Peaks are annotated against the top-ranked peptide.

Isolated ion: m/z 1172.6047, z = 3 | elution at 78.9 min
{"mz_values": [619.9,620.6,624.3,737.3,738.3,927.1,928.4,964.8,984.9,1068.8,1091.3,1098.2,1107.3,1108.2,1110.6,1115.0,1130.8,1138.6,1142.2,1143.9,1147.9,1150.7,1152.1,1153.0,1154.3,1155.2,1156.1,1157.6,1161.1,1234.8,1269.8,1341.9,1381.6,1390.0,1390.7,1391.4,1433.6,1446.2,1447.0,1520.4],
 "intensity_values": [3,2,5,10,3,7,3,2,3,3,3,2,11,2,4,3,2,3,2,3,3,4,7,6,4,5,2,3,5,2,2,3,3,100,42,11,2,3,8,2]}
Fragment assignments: 984.9 (y19^2+) | 1341.9 (y26^2+) | 1390.0 (y27^2+) | 1447.0 (y28^2+) | 1520.4 (y29^2+) | 624.3 (b5) | 737.3 (b6) | 738.3 (b6 iso1)
First choice: DVFDFIPGSDQLNVISC[+57.0215]Q[+0.9840]GLAPSQGRPGLSLVK - outside chance; or DVFDFIPGSDQLNVISC[+57.0215]QGLAPSQ[+0.9840]GRPGLSLVK - outside chance; or DVFDFIPGSDQLN[+0.9840]VISC[+57.0215]QGLAPSQGRPGLSLVK - outside chance
Precursor neutral mass: 3514.792 Da

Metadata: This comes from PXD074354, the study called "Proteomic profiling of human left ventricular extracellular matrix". organism=Homo sapiens. Conditions of this sample: material: decellularized left ventricular extracellular matrix (pooled). Proteins were subjected to digestion with trypsin. Setup: LTQ Orbitrap, CID. Expect fragment mass errors of up to 0.5 m/z.